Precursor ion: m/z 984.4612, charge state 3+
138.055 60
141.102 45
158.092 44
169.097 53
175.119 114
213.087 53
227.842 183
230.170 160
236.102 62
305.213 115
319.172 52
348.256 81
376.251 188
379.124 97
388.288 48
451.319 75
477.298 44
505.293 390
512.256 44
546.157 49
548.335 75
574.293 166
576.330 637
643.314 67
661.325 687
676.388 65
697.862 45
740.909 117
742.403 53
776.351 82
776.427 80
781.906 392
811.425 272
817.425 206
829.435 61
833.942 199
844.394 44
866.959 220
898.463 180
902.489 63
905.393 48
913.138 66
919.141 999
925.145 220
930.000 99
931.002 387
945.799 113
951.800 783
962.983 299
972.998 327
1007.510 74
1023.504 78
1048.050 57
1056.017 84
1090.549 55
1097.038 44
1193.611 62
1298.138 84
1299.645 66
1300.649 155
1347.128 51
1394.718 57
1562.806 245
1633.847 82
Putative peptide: [TMTpro]-AEAPS[Phospho]S[Phospho]PDVAPAGK[TMTpro]EDSPSASGR
P(correct): 99%
PTMs: a TMTpro tag on the N-terminus, phosphorylation on S5, phosphorylation on S6 and a TMTpro tag on K14
Matched intensity: 54%
Bond coverage: 14 of 22
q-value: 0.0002
Taxon: Homo sapiens
Measured neutral mass: 2950.362 Da
Peak identities:
138.055 60 none
141.102 45 AP-CO internal
158.092 44 y1-NH3
169.097 53 AP internal
175.119 114 y1
213.087 53 PD internal
227.842 183 none
230.170 160 none
236.102 62 none
305.213 115 cleaved tag
319.172 52 y3
348.256 81 a1
376.251 188 b1
379.124 97 none
388.288 48 none
451.319 75 none
477.298 44 a2
505.293 390 b2
512.256 44 none
546.157 49 none
548.335 75 a3
574.293 166 y6
576.330 637 b3
643.314 67 y7-H2O
661.325 687 y7
676.388 65 none
697.862 45 y11 2+
740.909 117 none
742.403 53 b5-H3PO4
776.351 82 y8
776.427 80 none
781.906 392 y13 2+
811.425 272 none
817.425 206 y14 2+
829.435 61 none
833.942 199 none
844.394 44 none
866.959 220 y15 2+
898.463 180 none
902.489 63 PAGK[TMTpro]ED internal
905.393 48 y9
913.138 66 none
919.141 999 none
925.145 220 none
930.000 99 none
931.002 387 none
945.799 113 none
951.800 783 parent-H3PO4 3+
962.983 299 none
972.998 327 y17 2+
1007.510 74 y18-H3PO4 2+
1023.504 78 none
1048.050 57 none
1056.017 84 none
1090.549 55 none
1097.038 44 b16-H3PO4 2+
1193.611 62 none
1298.138 84 none
1299.645 66 none
1300.649 155 none
1347.128 51 none
1394.718 57 y11
1562.806 245 y13
1633.847 82 y14

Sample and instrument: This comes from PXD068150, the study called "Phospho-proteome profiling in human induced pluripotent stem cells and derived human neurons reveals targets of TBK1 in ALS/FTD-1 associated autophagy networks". In terms of species, the sample is from Homo sapiens. Peptides were produced with trypsin as the protease. These are HCD spectra.